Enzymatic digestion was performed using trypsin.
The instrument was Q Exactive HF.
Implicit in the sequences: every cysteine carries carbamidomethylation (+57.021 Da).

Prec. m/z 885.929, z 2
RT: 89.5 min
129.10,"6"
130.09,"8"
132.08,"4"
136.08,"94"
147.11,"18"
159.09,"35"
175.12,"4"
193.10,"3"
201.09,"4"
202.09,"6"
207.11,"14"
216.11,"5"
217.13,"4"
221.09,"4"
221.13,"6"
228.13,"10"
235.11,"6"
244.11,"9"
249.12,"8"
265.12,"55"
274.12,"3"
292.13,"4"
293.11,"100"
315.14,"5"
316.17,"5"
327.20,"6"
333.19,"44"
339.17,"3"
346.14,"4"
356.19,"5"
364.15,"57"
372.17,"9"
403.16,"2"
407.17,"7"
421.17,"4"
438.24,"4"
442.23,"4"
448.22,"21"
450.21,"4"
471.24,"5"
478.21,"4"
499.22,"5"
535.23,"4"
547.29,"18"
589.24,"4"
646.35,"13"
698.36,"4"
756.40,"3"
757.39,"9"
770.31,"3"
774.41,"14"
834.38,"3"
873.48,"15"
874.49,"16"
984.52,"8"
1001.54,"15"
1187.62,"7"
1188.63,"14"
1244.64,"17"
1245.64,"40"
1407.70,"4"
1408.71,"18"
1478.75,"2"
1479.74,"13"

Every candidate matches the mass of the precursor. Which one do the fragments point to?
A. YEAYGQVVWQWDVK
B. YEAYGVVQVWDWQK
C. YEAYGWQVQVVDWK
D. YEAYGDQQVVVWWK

C fits best.

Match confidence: 99%
Peak identities: y1-H2O at 129.10, y1-NH3 at 130.09, imm. Y at 136.08, y1 at 147.11, imm. W at 159.09, int(YG-CO) at 193.10, int(EA) at 201.09, int(AY-CO) at 207.11, int(GW-CO) at 216.11, int(YG) at 221.09, int(QV) at 228.13, int(AY) at 235.11, int(GW) at 244.11, a2 at 265.12, int(AYG) at 292.13, b2 at 293.11, int(WQ) at 315.14, y2-NH3 at 316.17, int(VQV) at 327.20, y2 at 333.19, b3-H2O at 346.14, int(QVQ) at 356.19, b3 at 364.15, int(GWQ) at 372.17, int(YGW) at 407.17, int(EAYG) at 421.17, int(QVVD) at 442.23, y3 at 448.22, int(GWQV) at 471.24, int(AYGW) at 478.21, int(YGWQ) at 535.23, y4 at 547.29, y5 at 646.35, y6-H2O at 756.40, y6-NH3 at 757.39, b6 at 770.31, y6 at 774.41, y7 at 873.48, y7 iso1 at 874.49, y8-NH3 at 984.52, y8 at 1001.54, y9 at 1187.62, y10 at 1244.64, y11 at 1407.70, y12 at 1478.75